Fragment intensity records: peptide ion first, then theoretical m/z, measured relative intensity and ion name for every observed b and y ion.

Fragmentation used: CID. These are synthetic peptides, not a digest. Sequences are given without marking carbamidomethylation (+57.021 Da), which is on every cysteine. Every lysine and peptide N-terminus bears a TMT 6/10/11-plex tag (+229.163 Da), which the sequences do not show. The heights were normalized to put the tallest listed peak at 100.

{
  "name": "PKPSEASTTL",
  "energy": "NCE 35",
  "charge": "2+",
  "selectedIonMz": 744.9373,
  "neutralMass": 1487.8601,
  "ions": {"233.15": [2, "y2"], "421.23": [4, "y4"], "492.27": [1, "y5"], "499.31": [77, "b5++"], "534.83": [60, "b6++"], "578.34": [100, "b7++"], "621.31": [4, "y6"], "628.87": [91, "b8++"], "679.39": [90, "b9++"], "684.48": [46, "b2"], "708.34": [2, "y7"], "805.39": [16, "y8"], "868.57": [4, "b4"], "997.61": [12, "b5"], "1068.65": [13, "b6"], "1155.68": [12, "b7"], "1162.65": [2, "y9"], "1256.73": [6, "b8"]}
}

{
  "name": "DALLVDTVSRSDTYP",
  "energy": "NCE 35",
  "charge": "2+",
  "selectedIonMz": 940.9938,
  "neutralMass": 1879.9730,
  "ions": {"345.20": [10, "b1"], "416.23": [9, "b2"], "529.32": [17, "b3"], "642.40": [20, "b4"], "650.38": [6, "b10++"], "693.89": [2, "b11++"], "738.34": [2, "y6"], "741.47": [13, "b5"], "751.41": [79, "b12++"], "801.93": [29, "b13++"], "825.37": [5, "y7"], "856.50": [41, "b6"], "883.46": [100, "b14++"], "924.44": [3, "y8"], "957.55": [3, "b7"], "1025.49": [35, "y9"], "1056.61": [3, "b8"], "1140.52": [12, "y10"], "1143.65": [2, "b9"], "1239.59": [13, "y11"], "1299.75": [1, "b10"], "1352.67": [9, "y12"], "1465.75": [4, "y13"], "1501.81": [1, "b12"], "1536.79": [8, "y14"], "1602.85": [2, "b13"]}
}

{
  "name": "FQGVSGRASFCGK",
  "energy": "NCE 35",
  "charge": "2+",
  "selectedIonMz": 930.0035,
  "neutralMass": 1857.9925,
  "ions": {"376.28": [16, "y1"], "377.24": [32, "b1"], "433.30": [22, "y2"], "481.27": [2, "b7++"], "505.30": [33, "b2"], "556.30": [3, "y8++"], "560.31": [1, "b9++"], "562.32": [33, "b3"], "593.33": [29, "y3"], "599.81": [4, "y9++"], "633.84": [25, "b10++"], "649.35": [2, "y10++"], "661.39": [41, "b4"], "677.86": [7, "y11++"], "713.86": [7, "b11++"], "740.40": [23, "y4"], "741.89": [23, "y12++"], "742.37": [31, "b12++"], "748.42": [21, "b5"], "805.44": [10, "b6"], "827.43": [33, "y5"], "898.47": [100, "y6"], "961.54": [25, "b7"], "1032.58": [8, "b8"], "1054.57": [5, "y7"], "1111.59": [17, "y8"], "1119.61": [10, "b9"], "1198.62": [39, "y9"], "1266.68": [12, "b10"], "1297.69": [10, "y10"], "1354.71": [33, "y11"], "1426.71": [3, "b11"], "1482.77": [21, "y12"], "1483.73": [27, "b12"]}
}

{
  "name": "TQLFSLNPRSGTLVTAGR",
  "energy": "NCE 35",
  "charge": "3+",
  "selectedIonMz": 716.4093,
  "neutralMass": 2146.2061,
  "ions": {"303.18": [8, "y3"], "331.22": [16, "b1"], "387.73": [2, "y8++"], "404.23": [16, "y4"], "431.24": [2, "y9++"], "459.28": [26, "b2"], "503.29": [16, "y5"], "509.29": [2, "y10++"], "557.82": [66, "y11++"], "572.36": [44, "b3"], "614.84": [18, "y12++"], "616.38": [20, "y6"], "643.87": [32, "b9++"], "671.38": [14, "y13++"], "687.39": [18, "b10++"], "719.43": [12, "b4"], "766.43": [16, "b12++"], "774.45": [30, "y8"], "788.43": [72, "y15++"], "806.46": [30, "b5"], "822.97": [72, "b13++"], "844.98": [50, "y16++"], "861.48": [54, "y9"], "872.50": [78, "b14++"], "909.01": [84, "y17++"], "919.55": [26, "b6"], "923.03": [26, "b15++"], "958.54": [40, "b16++"], "987.05": [100, "b17++"], "1017.58": [2, "y10"], "1033.59": [50, "b7"], "1114.63": [2, "y11"]}
}

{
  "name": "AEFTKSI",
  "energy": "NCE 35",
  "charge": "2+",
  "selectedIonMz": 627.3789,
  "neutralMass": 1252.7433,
  "ions": {"301.21": [38, "b1"], "412.76": [1, "y5++"], "430.25": [85, "b2"], "477.28": [9, "y6++"], "518.32": [93, "b5++"], "561.83": [100, "b6++"], "576.39": [32, "y3"], "577.32": [52, "b3"], "677.44": [50, "y4"], "678.37": [32, "b4"], "824.51": [95, "y5"], "953.55": [61, "y6"], "1035.62": [1, "b5"]}
}

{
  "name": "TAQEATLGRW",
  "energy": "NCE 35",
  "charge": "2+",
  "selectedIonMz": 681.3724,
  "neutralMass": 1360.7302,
  "ions": {"331.22": [13, "b1"], "361.20": [7, "y2"], "402.26": [13, "b2"], "416.72": [2, "y7++"], "418.22": [5, "y3"], "516.27": [2, "y9++"], "530.31": [22, "b3"], "531.30": [12, "y4"], "579.33": [42, "b9++"], "632.35": [17, "y5"], "659.36": [100, "b4"], "703.39": [37, "y6"], "730.39": [20, "b5"], "831.44": [27, "b6"], "832.43": [22, "y7"], "944.53": [22, "b7"], "960.49": [12, "y8"], "1001.55": [13, "b8"], "1031.53": [23, "y9"]}
}

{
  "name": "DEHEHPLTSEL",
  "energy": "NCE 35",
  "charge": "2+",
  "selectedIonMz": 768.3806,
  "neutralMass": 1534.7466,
  "ions": {"345.20": [10, "b1"], "348.18": [1, "y3"], "439.20": [21, "b5++"], "449.22": [3, "y4"], "474.24": [8, "b2"], "487.73": [8, "b6++"], "544.27": [28, "b7++"], "562.31": [1, "y5"], "594.80": [12, "b8++"], "596.29": [1, "y10++"], "611.30": [12, "b3"], "638.31": [7, "b9++"], "659.36": [53, "y6"], "702.83": [62, "b10++"], "740.34": [33, "b4"], "796.42": [6, "y7"], "877.40": [100, "b5"], "925.46": [2, "y8"], "974.45": [1, "b6"], "1062.52": [3, "y9"], "1087.54": [4, "b7"], "1191.56": [5, "y10"]}
}

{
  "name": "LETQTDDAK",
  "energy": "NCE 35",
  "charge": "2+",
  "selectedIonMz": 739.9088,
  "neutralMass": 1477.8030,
  "ions": {"343.25": [10, "b1"], "376.28": [17, "y1"], "447.31": [100, "y2"], "453.74": [3, "y6++"], "472.30": [24, "b2"], "562.34": [43, "y3"], "568.79": [2, "y8++"], "573.34": [8, "b3"], "677.37": [10, "y4"], "701.40": [14, "b4"], "778.41": [15, "y5"], "802.45": [3, "b5"], "906.47": [6, "y6"], "917.48": [51, "b6"], "1007.52": [25, "y7"], "1032.50": [94, "b7"], "1103.54": [11, "b8"], "1136.56": [15, "y8"]}
}

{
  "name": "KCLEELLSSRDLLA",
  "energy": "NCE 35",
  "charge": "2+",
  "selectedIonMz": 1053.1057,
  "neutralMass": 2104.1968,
  "ions": {"587.35": [19, "y5"], "672.90": [12, "b7++"], "674.38": [7, "y6"], "716.42": [9, "b8++"], "747.46": [6, "b2"], "759.93": [4, "b9++"], "761.42": [15, "y7"], "837.98": [17, "b10++"], "860.54": [19, "b3"], "874.50": [12, "y8"], "895.50": [99, "b11++"], "952.04": [35, "b12++"], "987.58": [34, "y9"], "989.59": [47, "b4"], "1008.58": [100, "b13++"], "1116.63": [27, "y10"], "1118.63": [38, "b5"], "1231.71": [18, "b6"], "1245.67": [7, "y11"], "1344.80": [19, "b7"], "1358.75": [10, "y12"], "1431.83": [5, "b8"], "1518.78": [18, "y13"]}
}

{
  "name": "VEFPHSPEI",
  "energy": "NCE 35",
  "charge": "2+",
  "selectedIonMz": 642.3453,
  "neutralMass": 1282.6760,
  "ions": {"261.14": [2, "y2"], "329.24": [2, "b1"], "340.17": [3, "y6++"], "358.20": [47, "y3"], "420.23": [12, "b5++"], "445.23": [17, "y4"], "458.28": [11, "b2"], "463.75": [26, "b6++"], "512.28": [9, "b7++"], "576.80": [44, "b8++"], "582.29": [3, "y5"], "605.35": [23, "b3"], "679.34": [6, "y6"], "702.40": [4, "b4"], "826.41": [4, "y7"], "839.46": [40, "b5"], "926.49": [100, "b6"], "955.45": [1, "y8"]}
}

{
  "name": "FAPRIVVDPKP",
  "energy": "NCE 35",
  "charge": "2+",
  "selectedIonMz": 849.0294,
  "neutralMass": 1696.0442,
  "ions": {"473.33": [4, "y2"], "564.34": [6, "b8++"], "570.38": [60, "y3"], "660.91": [1, "y10++"], "784.48": [1, "y5"], "791.50": [22, "b10++"], "1012.65": [2, "b7"], "1127.68": [100, "b8"]}
}

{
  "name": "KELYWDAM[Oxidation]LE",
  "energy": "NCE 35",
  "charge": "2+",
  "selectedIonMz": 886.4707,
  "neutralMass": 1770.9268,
  "ions": {"408.18": [1, "y3"], "479.22": [1, "y4"], "587.43": [4, "b1"], "589.85": [10, "b5++"], "647.37": [90, "b6++"], "682.88": [57, "b7++"], "716.47": [8, "b2"], "756.40": [100, "b8++"], "780.32": [21, "y6"], "812.94": [41, "b9++"], "829.55": [8, "b3"], "943.39": [1, "y7"], "992.62": [14, "b4"], "1056.47": [1, "y8"], "1178.70": [7, "b5"], "1293.72": [10, "b6"], "1364.76": [7, "b7"]}
}

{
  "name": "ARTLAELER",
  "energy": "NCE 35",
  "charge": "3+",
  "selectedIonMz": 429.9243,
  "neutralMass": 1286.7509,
  "ions": {"175.12": [20, "y1"], "229.16": [10, "b2++"], "273.65": [3, "y4++"], "279.68": [4, "b3++"], "301.21": [10, "b1"], "304.16": [2, "y2"], "309.17": [2, "y5++"], "336.22": [4, "b4++"], "365.71": [6, "y6++"], "371.74": [9, "b5++"], "416.23": [20, "y7++"], "417.25": [24, "y3"], "436.26": [20, "b6++"], "457.31": [3, "b2"], "492.81": [29, "b7++"], "494.28": [9, "y8++"], "546.29": [10, "y4"], "557.33": [100, "b8++"], "558.36": [34, "b3"], "617.33": [15, "y5"], "671.44": [2, "b4"], "730.41": [4, "y6"], "831.46": [2, "y7"], "871.52": [1, "b6"]}
}